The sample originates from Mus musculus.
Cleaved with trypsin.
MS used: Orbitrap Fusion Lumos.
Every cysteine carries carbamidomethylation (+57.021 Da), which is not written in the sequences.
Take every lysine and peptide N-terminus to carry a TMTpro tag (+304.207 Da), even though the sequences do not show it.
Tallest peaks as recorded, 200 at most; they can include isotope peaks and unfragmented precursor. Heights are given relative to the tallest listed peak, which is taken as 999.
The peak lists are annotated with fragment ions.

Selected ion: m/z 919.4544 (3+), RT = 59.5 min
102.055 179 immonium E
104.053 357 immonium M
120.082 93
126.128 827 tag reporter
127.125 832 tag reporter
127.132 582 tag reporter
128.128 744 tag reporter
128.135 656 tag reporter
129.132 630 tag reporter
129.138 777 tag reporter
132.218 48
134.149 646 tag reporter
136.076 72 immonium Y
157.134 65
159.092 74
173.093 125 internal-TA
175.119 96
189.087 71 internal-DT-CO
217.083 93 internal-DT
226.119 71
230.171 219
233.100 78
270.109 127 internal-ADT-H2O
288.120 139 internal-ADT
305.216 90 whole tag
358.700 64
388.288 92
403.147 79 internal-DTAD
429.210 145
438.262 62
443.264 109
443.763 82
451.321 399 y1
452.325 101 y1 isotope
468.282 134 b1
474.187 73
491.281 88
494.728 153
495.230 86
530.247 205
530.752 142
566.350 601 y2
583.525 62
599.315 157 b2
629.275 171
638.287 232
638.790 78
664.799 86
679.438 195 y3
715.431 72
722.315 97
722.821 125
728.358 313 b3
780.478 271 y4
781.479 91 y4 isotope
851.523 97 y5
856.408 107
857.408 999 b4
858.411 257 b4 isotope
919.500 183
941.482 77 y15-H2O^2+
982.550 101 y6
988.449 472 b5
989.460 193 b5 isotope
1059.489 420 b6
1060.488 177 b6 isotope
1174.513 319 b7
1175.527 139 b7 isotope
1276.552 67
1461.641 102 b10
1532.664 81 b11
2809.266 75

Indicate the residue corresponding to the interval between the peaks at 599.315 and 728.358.
The spacing of 129.043 matches glutamate (E), whose residue mass is 129.043.

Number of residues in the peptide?
It has 19 residues.

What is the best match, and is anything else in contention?
YMEEMADTADAIEMATLDK
Estimated confidence: near certain, 99%

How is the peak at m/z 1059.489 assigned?
m/z 1059.489 represents b6, namely the first 6 residues (YMEEMA), charge 1+.